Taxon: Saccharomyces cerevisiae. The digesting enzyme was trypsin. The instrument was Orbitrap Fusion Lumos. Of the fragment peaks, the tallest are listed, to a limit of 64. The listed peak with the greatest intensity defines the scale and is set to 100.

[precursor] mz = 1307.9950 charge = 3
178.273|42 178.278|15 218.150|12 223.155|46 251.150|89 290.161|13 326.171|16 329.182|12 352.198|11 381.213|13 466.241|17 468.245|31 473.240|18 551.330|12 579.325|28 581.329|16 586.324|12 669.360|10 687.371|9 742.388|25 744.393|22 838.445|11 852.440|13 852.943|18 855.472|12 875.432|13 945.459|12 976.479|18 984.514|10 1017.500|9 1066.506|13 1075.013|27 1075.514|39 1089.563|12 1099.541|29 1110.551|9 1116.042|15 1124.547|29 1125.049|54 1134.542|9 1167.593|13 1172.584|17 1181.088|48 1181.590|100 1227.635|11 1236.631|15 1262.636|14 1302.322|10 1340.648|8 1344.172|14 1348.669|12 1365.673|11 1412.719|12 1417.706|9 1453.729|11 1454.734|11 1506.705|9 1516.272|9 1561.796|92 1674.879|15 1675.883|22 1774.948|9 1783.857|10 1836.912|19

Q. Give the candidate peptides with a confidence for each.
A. HLTNLYLEDKPEHISQDDVLPVEFLTMYISYAK (firm, 99%)

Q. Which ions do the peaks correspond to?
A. y2 (218.150), y3 (381.213), y4 (468.245), y5 (581.329), y6 (744.393), y7 (875.432), y8 (976.479), y9 (1089.563), y10 (1236.631), y11 (1365.673), y13 (1561.796), y14 (1674.879), b2 (251.150), b3 (352.198), b4 (466.241), b5 (579.325), b6 (742.388), b7 (855.472), b8 (984.514), b9 (1099.541), b10 (1227.635), b12 (1453.729), b14++ (852.440), b17++ (1017.500), b18++ (1075.013), b19++ (1124.547), b20++ (1181.088), b7-NH3 (838.445), b18-NH3++ (1066.506), b19-NH3++ (1116.042), b20-NH3++ (1172.584), a2 (223.155), a5 (551.330), precursor-NH3+++ (1302.322), int PVE (326.171), int LTN (329.182), int PVEF (473.240), int PVEFL (586.324), int PVEFLT (687.371), b14++ isotope (852.943), b18++ isotope (1075.514), b19++ isotope (1125.049), b20++ isotope (1181.590), b12 isotope (1454.734), y14 isotope (1675.883)